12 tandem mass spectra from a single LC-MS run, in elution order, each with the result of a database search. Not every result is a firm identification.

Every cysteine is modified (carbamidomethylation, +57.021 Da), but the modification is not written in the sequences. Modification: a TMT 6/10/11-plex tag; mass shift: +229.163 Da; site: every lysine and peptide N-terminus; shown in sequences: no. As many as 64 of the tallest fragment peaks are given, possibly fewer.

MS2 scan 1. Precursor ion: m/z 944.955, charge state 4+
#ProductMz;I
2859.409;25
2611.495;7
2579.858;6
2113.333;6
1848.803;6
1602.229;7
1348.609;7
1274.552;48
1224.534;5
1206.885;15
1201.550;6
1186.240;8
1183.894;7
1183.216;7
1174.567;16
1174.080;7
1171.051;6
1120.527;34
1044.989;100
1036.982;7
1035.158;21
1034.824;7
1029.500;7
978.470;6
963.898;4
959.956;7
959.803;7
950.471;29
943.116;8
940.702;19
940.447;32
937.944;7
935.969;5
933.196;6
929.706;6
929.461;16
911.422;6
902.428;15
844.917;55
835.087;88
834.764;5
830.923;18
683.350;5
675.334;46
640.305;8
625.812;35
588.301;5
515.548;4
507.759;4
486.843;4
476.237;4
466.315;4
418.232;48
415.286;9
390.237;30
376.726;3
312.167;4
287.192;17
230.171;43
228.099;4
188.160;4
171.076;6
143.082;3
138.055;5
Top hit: GMP[+15.9949]GSP[+15.9949]GGP[+15.9949]GSDGKP[+15.9949]GPP[+15.9949]GSQGESGRP[+15.9949]GPP[+15.9949]GPSGPR (prob. 40%)
Labelled peaks: int. P[+15.9949]G-CO 143.082, int. P[+15.9949]G 171.076, int. P[+15.9949]GG 228.099, intact tag 230.171, b(1) 287.192, y(3)-NH3 312.167, a(2) 390.237, int. GK 415.286, b(2) 418.232, b(4) 588.301, y(13)++ 625.812, y(20)+++ 640.305, b(5) 675.334, y(7) 683.350, y(24)+++ 835.087, b(14)++ 844.917, b(8) 902.428, y(19)++ 911.422, p-H2O++++ 940.447, p-NH3++++ 940.702, b(26)+++ 943.116, y(10) 950.471, y(20)++ 959.956, b(17)++ 978.470, y(31)+++ 1034.824, y(31)+++ iso1 1035.158, y(22)++ 1044.989, y(34)+++ 1120.527, b(21)++ 1171.051, b(12) 1274.552

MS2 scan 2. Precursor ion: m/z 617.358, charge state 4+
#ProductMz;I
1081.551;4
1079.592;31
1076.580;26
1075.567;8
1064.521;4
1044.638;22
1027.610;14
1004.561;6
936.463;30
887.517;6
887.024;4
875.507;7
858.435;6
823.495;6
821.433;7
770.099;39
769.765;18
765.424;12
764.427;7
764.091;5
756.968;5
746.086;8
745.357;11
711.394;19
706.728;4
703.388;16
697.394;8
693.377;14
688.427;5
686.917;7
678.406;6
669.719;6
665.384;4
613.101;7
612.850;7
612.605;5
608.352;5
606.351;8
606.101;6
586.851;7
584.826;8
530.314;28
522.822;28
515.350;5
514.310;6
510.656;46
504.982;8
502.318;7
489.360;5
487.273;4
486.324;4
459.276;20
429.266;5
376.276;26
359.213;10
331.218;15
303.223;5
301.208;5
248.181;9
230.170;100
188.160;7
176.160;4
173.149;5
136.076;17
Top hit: TQAYQDQKPGTSGLRK at M+1 (prob. 99%)
Bonds covered: 9 of 15 | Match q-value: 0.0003
Labelled peaks: imm. Y 136.076, intact tag 230.170, a(1) 303.223, b(1) 331.218, y(1) 376.276, b(2) 459.276, int. QK 486.324, a(3) 502.318, y(10)+++ 510.656, y(8)-NH3++ 514.310, y(2)-NH3 515.350, y(8)++ 522.822, b(3) 530.314, p-H2O++++ 612.605, p-NH3++++ 612.850, p-NH3++++ iso1 613.101, a(4) 665.384, y(14)+++ 669.719, b(4) 693.377, b(8)++ 711.394, y(10)-NH3++ 756.968, b(5) 821.433, y(12)++ 887.024, b(6) 936.463, y(8)-NH3 1027.610, y(8) 1044.638, b(7) 1064.521

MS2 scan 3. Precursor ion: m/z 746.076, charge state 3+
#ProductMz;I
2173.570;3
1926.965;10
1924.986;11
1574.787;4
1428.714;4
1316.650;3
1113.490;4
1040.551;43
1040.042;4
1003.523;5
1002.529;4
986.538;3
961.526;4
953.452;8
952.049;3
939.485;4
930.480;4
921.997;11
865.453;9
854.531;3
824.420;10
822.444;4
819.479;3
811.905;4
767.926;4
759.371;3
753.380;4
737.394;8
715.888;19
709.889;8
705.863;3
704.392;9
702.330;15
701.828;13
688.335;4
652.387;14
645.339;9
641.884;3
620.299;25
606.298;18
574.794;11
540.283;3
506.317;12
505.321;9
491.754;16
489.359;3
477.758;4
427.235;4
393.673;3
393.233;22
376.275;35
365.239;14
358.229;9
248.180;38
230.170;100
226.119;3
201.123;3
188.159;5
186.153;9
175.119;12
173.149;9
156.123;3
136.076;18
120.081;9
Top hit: YISCAECLKFEK at M+1 (prob. 99%)
Bonds covered: 9 of 11 | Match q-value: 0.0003
Labelled peaks: imm. F 120.081, imm. Y 136.076, intact tag 230.170, a(1) 365.239, y(1) 376.275, b(1) 393.233, y(2) 505.321, b(2) 506.317, y(6)++ 641.884, y(3) 652.387, b(4) 753.380, b(5) 824.420, y(10)++ 865.453, y(11)++ 921.997, b(11)++ 930.480, b(6) 953.452, b(7) 1113.490

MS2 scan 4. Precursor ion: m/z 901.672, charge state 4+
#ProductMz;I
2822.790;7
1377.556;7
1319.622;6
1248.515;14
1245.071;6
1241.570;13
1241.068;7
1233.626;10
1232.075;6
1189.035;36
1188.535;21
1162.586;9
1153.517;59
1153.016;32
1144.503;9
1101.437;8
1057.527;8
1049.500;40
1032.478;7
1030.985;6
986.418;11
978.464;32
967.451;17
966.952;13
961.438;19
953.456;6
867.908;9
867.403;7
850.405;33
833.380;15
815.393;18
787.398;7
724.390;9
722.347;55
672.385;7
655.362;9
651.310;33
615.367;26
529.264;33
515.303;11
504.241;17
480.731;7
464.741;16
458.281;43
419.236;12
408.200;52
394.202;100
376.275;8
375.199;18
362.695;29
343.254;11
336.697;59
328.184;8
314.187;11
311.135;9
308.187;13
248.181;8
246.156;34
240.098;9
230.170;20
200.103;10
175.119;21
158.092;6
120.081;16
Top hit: LDGM[+15.9949]GCLEFDEERAQQEDALAQQAFEEAR at M+2 (prob. 90%)
Bonds covered: 16 of 28 | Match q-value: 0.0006
Labelled peaks: imm. F 120.081, y(1)-NH3 158.092, y(1) 175.119, intact tag 230.170, y(2) 246.156, b(1) 343.254, y(3) 375.199, b(2) 458.281, y(8)-H2O++ 480.731, y(4) 504.241, b(3) 515.303, y(5) 651.310, b(5)-CH4SO 655.362, y(6) 722.347, b(6)-CH4SO 815.393, y(7)-NH3 833.380, y(7) 850.405, y(15)++ 867.403, y(15)++ iso1 867.908, y(8)-NH3 961.438, y(8) 978.464, y(9)-NH3 1032.478, y(9) 1049.500, y(10) 1162.586, y(11) 1233.626, y(21)++ 1241.068, y(21)++ iso1 1241.570, b(10)-CH4SO 1319.622

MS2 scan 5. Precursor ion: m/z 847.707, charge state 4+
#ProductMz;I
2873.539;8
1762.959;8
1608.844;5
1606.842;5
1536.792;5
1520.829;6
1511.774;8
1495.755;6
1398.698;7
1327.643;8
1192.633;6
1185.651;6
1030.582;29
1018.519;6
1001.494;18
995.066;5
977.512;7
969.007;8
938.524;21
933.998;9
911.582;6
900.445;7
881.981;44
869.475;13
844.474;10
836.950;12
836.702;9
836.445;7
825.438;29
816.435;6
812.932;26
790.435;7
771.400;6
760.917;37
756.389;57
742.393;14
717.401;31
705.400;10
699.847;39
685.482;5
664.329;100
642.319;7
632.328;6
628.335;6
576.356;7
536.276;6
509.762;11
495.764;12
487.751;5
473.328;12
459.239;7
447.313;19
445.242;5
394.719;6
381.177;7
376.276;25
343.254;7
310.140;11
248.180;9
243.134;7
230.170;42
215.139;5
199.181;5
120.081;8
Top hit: LCERETPPDALILESPFTNIREEAK at M+1 (prob. 99%)
Bonds covered: 16 of 24 | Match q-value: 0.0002
Labelled peaks: imm. F 120.081, int. LE-CO 215.139, intact tag 230.170, int. LE 243.134, int. PPD 310.140, b(1) 343.254, y(1) 376.276, int. PPDA 381.177, b(4)++ 394.719, y(2) 447.313, b(5)++ 459.239, b(6)++ 509.762, y(3) 576.356, b(3) 632.328, b(9)++ 664.329, b(10)++ 699.847, y(4) 705.400, y(10)++ 717.401, b(11)++ 756.389, y(11)++ 760.917, b(4)-NH3 771.400, y(19)+++ 790.435, b(12)++ 812.932, y(12)-H2O++ 816.435, y(12)++ 825.438, y(5)-NH3 844.474, b(13)++ 869.475, y(13)++ 881.981, b(5)-NH3 900.445, b(14)++ 933.998, y(14)++ 938.524, b(15)-NH3++ 969.007, b(15)++ 977.512, y(15)++ 995.066, b(6)-NH3 1001.494, b(6) 1018.519, y(16)++ 1030.582, b(9) 1327.643, b(10) 1398.698, b(11) 1511.774, y(11) 1520.829, b(12)-H2O 1606.842, y(13) 1762.959

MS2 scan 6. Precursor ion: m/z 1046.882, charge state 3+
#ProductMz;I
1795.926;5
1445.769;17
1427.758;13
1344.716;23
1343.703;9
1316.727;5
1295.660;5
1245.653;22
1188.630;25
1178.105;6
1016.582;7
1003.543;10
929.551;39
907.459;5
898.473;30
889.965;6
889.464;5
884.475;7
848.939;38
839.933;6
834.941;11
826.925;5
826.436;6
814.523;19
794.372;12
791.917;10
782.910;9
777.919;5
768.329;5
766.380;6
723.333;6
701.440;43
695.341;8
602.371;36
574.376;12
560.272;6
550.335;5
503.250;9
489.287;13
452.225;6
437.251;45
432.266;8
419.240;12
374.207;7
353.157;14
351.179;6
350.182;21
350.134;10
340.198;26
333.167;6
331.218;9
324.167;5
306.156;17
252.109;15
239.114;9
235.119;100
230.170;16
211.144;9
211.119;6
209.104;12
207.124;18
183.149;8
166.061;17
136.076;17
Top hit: TTGIVLDSGDGVTHNVPIYEGYALPHAI (prob. 99%)
Bonds covered: 20 of 27 | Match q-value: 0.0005 | Peptide ends: one end was not made by the enzyme
Labelled peaks: imm. Y 136.076, int. PI-CO 183.149, int. PH-CO 207.124, int. HA 209.104, int. TH-CO 211.119, int. PI 211.144, intact tag 230.170, int. PH 235.119, int. TH 239.114, int. HN 252.109, int. PHA 306.156, b(1) 331.218, y(3) 340.198, int. YEG 350.134, int. HNV 351.179, int. THN 353.157, int. PIY 374.207, y(4)-H2O 419.240, b(2) 432.266, y(4) 437.251, int. VTHN 452.225, b(3) 489.287, int. PIYE 503.250, y(5) 550.335, int. PIYEG 560.272, a(4) 574.376, b(4) 602.371, b(5) 701.440, int. PIYEGY 723.333, b(14)-H2O++ 782.910, b(14)++ 791.917, b(6) 814.523, b(15)-H2O++ 839.933, b(15)++ 848.939, b(16)-H2O++ 889.464, b(16)-NH3++ 889.965, b(16)++ 898.473, b(7) 929.551, b(18)++ 1003.543, b(8) 1016.582, b(21)++ 1178.105, b(10) 1188.630, b(11) 1245.653, a(12) 1316.727, y(12) 1343.703, b(12) 1344.716, b(13)-H2O 1427.758, b(13) 1445.769, b(16) 1795.926

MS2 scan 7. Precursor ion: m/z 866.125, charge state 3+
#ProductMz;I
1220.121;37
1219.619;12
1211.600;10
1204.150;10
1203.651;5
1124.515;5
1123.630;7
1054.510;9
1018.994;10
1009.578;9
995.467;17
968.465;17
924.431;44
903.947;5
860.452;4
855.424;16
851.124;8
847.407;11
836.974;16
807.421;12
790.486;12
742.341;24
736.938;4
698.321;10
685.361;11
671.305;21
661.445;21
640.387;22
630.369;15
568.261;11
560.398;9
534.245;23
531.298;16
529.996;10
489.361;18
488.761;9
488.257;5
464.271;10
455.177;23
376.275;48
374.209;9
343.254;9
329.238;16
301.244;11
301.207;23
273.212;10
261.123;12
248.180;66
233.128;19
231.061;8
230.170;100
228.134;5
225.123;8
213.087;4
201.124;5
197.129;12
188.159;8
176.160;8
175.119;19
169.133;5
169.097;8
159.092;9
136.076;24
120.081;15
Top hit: AYTN[-17.0265]FDAERDALNIETAIK (prob. 70%)
Labelled peaks: imm. F 120.081, imm. Y 136.076, intact tag 230.170, a(1) 273.212, b(1) 301.207, y(1) 376.275, b(2) 464.271, y(2) 489.361, y(3) 560.398, y(4) 661.445, b(10)++ 698.321, y(11)++ 736.938, y(5) 790.486, y(13)++ 836.974, b(13)++ 847.407, p-NH3+++ 860.452, b(14)++ 903.947, b(6) 924.431, b(15)++ 968.465, b(7) 995.467, b(16)++ 1018.994, b(17)++ 1054.510, b(8) 1124.515

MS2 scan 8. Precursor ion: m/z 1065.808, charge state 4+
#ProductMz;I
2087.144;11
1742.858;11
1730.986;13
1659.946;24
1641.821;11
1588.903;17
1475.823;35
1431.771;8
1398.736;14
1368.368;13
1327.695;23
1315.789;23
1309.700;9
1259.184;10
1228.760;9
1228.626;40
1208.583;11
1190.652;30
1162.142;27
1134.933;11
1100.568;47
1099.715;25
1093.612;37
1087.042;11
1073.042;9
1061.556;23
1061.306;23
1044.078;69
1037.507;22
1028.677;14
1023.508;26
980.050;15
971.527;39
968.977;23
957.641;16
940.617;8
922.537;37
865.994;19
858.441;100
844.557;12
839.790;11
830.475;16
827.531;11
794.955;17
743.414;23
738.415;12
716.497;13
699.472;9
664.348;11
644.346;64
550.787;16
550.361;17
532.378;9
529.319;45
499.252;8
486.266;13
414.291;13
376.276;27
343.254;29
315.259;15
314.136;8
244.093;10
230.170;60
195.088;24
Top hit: LADDVDLEQVANETHGHVGADLAALCSEAALQAIRK at M+1 (prob. 99%)
Bonds covered: 32 of 35 | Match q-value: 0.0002
Labelled peaks: int. HG 195.088, intact tag 230.170, int. NE 244.093, a(1) 315.259, b(1) 343.254, y(1) 376.276, b(2) 414.291, b(3) 529.319, y(2) 532.378, y(8)++ 550.361, b(4) 644.346, y(4)-NH3 699.472, y(4) 716.497, y(11)++ 738.415, b(5) 743.414, y(12)++ 794.955, y(5)-NH3 827.531, y(13)++ 830.475, y(22)+++ 839.790, y(5) 844.557, b(6) 858.441, y(14)++ 865.994, y(15)++ 922.537, y(6)-NH3 940.617, y(6) 957.641, b(16)++ 968.977, b(7) 971.527, y(16)++ 980.050, y(7) 1028.677, b(17)++ 1037.507, y(18)++ 1044.078, p-NH3++++ 1061.306, p-NH3++++ iso1 1061.556, b(18)++ 1087.042, y(19)++ 1093.612, y(8) 1099.715, b(8) 1100.568, y(20)++ 1162.142, y(21)++ 1190.652, b(21)++ 1208.583, b(9) 1228.626, y(9) 1228.760, y(22)++ 1259.184, y(23)++ 1309.700, y(10) 1315.789, b(10) 1327.695, b(11) 1398.736, y(11) 1475.823, y(12) 1588.903, b(13) 1641.821, y(13) 1659.946, y(14) 1730.986, b(14) 1742.858, y(18) 2087.144

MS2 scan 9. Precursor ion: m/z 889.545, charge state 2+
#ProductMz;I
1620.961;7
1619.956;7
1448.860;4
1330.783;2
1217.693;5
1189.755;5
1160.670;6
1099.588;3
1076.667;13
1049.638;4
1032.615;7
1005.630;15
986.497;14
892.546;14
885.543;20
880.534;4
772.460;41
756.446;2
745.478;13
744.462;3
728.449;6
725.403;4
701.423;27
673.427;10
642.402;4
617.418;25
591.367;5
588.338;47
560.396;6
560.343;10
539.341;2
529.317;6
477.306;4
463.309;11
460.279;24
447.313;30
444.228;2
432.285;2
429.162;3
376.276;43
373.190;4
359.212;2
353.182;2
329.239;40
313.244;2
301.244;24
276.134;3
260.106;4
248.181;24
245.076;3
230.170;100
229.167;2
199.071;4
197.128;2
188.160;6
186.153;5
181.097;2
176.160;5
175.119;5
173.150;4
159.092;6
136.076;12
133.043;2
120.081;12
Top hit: VMQLALFQGIAK at M+1 (prob. 99%)
Bonds covered: 11 of 11 | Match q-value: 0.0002
Labelled peaks: imm. F 120.081, intact tag 230.170, int. MQ 260.106, int. FQ 276.134, a(1) 301.244, b(1) 329.239, int. MQL 373.190, y(1) 376.276, a(2) 432.285, int. MQLA 444.228, y(2) 447.313, b(2) 460.279, a(3) 560.343, y(3) 560.396, b(3) 588.338, y(4) 617.418, a(4) 673.427, b(4) 701.423, y(5)-NH3 728.449, a(5) 744.462, y(5) 745.478, b(5) 772.460, p-NH3++ 880.534, b(6) 885.543, y(6) 892.546, y(7) 1005.630, b(7) 1032.615, y(8) 1076.667, b(8) 1160.670, y(9) 1189.755, b(9) 1217.693, b(10) 1330.783, y(11) 1448.860

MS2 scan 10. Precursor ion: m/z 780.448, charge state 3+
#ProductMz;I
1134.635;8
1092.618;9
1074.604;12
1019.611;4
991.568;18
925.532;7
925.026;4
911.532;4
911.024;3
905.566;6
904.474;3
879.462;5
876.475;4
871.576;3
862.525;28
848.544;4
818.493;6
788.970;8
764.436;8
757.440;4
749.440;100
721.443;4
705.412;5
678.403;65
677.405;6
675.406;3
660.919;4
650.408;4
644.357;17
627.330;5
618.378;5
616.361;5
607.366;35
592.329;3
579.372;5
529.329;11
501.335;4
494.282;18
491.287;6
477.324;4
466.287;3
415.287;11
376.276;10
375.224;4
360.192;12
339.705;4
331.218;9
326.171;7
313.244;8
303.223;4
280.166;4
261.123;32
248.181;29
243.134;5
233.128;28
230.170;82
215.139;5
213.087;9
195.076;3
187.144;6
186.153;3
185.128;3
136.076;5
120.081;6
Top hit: TYLAALETLDNGKPYVI (prob. 99%)
Bonds covered: 13 of 16 | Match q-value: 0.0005 | Peptide ends: one end was not made by the enzyme
Labelled peaks: imm. Y 136.076, int. LA 185.128, int. TL-CO 187.144, int. TL 215.139, intact tag 230.170, int. PY-CO 233.128, int. LE 243.134, int. PY 261.123, a(1) 303.223, b(1) 331.218, int. PYV 360.192, int. GK 415.287, a(2) 466.287, y(4) 491.287, b(2) 494.282, int. NGK 529.329, a(3) 579.372, b(3) 607.366, int. KPY 618.378, int. DNGK 644.357, a(4) 650.408, int. GKPY 675.406, b(4) 678.403, a(5) 721.443, b(5) 749.440, y(5) 848.544, b(6) 862.525, y(6) 905.566, b(13)++ 925.026, b(13)++ iso1 925.532, b(7) 991.568, y(7) 1019.611, b(8)-H2O 1074.604, b(8) 1092.618, y(8) 1134.635

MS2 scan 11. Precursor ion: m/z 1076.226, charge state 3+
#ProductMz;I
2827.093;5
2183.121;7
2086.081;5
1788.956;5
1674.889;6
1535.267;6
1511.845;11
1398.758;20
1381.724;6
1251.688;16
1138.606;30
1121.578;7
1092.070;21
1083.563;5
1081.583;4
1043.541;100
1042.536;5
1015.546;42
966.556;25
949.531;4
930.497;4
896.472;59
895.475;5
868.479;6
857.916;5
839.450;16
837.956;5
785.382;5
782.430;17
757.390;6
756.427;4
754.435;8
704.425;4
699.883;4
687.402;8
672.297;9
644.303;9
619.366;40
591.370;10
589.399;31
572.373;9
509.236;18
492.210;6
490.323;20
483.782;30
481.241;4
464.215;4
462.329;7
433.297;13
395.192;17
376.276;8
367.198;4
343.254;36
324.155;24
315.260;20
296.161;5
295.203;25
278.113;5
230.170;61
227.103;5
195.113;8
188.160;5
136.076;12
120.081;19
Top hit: LFEYGGFPPEANYLFLGDYVDRGK at M+1 (prob. 99%)
Bonds covered: 21 of 23 | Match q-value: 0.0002
Labelled peaks: imm. F 120.081, imm. Y 136.076, int. PP 195.113, int. PE 227.103, intact tag 230.170, int. NY 278.113, y(3)++ 295.203, a(1) 315.260, int. PPE 324.155, b(1) 343.254, y(1) 376.276, int. PPEA 395.192, y(2) 433.297, a(2) 462.329, y(6)++ 483.782, b(2) 490.323, int. PPEAN 509.236, y(3)-NH3 572.373, y(3) 589.399, a(3) 591.370, b(3) 619.366, int. PPEANY 672.297, y(4)-NH3 687.402, y(10)++ 699.883, y(4) 704.425, a(4) 754.435, y(11)++ 756.427, b(4) 782.430, y(12)++ 837.956, b(5) 839.450, a(6) 868.479, b(6) 896.472, y(14)++ 930.497, y(6)-NH3 949.531, y(6) 966.556, a(7) 1015.546, b(7) 1043.541, y(7) 1081.583, y(17)-NH3++ 1083.563, y(17)++ 1092.070, y(8)-NH3 1121.578, y(8) 1138.606, y(9) 1251.688, y(10)-NH3 1381.724, y(10) 1398.758, y(11) 1511.845, y(13) 1788.956, y(16) 2086.081, y(17) 2183.121

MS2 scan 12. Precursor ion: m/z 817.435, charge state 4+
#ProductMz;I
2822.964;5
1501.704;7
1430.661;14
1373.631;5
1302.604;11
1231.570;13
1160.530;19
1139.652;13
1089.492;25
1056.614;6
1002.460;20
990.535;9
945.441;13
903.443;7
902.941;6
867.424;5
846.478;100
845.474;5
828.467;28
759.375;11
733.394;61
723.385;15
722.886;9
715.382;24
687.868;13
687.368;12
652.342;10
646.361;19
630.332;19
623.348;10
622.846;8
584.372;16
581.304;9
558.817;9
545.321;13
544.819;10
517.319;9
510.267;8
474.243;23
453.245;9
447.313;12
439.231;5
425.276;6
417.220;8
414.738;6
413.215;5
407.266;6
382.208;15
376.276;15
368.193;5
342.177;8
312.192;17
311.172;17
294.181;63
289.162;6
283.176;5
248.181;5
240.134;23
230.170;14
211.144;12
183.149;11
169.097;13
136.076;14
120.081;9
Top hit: SSLESIPLTLLPAAAAAGAAAASGGEEGVGGAGGR at M+1 (prob. 99%)
Bonds covered: 19 of 34 | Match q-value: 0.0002
Labelled peaks: int. PA 169.097, int. IP-CO 183.149, int. IP 211.144, intact tag 230.170, int. PAA 240.134, y(3) 289.162, int. PLT-H2O 294.181, int. PAAA 311.172, int. PLT 312.192, int. PAAAA 382.208, y(5) 417.220, int. IPLT 425.276, int. PAAAAA 453.245, y(6) 474.243, b(3) 517.319, y(8) 630.332, b(4) 646.361, b(5)-H2O 715.382, b(5) 733.394, y(9) 759.375, b(6)-H2O 828.467, b(6) 846.478, y(11) 945.441, y(12) 1002.460, b(8) 1056.614, y(13) 1089.492, b(9)-H2O 1139.652, y(14) 1160.530, y(15) 1231.570, y(16) 1302.604, y(17) 1373.631, y(18) 1430.661, y(19) 1501.704

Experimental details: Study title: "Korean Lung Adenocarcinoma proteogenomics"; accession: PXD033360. Biological source: Homo sapiens. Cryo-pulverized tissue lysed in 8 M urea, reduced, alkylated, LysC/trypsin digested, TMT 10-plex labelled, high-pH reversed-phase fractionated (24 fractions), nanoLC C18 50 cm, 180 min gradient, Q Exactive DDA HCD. The sample: material: lung tissue; clinical group: never-smoker lung adenocarcinoma without EGFR or ALK alteration; extract: tryptic peptides, high-pH reversed-phase fraction, global proteome; fraction: 10. Proteolysis was carried out with trypsin. The instrument was Q Exactive, and the fragmentation method was HCD.